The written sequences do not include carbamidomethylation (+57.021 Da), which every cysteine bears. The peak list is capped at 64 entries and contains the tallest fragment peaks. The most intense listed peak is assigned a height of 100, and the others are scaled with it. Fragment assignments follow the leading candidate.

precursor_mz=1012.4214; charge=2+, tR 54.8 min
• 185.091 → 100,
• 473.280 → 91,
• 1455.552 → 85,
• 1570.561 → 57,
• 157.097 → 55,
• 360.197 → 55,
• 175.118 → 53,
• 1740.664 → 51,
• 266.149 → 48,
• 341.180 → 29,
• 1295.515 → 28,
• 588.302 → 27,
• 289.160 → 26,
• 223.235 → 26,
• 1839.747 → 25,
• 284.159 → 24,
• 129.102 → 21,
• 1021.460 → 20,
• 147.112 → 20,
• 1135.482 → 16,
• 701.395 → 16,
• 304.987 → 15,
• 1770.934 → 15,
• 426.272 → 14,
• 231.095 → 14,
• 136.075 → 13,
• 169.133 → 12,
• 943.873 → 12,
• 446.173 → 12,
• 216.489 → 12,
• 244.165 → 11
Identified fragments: {"y1": 175.118, "y2": 289.160, "y3": 360.197, "y4": 473.280, "y5": 588.302, "y6": 701.395, "y8": 1021.460, "y9": 1135.482, "y10": 1295.515, "y11": 1455.552, "y12": 1570.561, "y14": 1740.664, "y15": 1839.747, "b2": 185.091, "b3": 284.159, "b4": 341.180, "b3-H2O": 266.149, "a2": 157.097}
Assignment: SPVGLDCCNCCLDLANR - very high
Elemental formula: C78H130N26O29S4; Matched intensity: 80%; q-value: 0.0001; Residues the ladder does not order: S1-P2

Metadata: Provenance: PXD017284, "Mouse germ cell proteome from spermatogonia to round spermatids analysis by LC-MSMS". The sample under study is from Mus musculus. Sample conditions: material: male germ cells; fraction: fraction 2. Digestion: trypsin. The peptide ions were fragmented by HCD; the mass spectrometer was Q Exactive HF.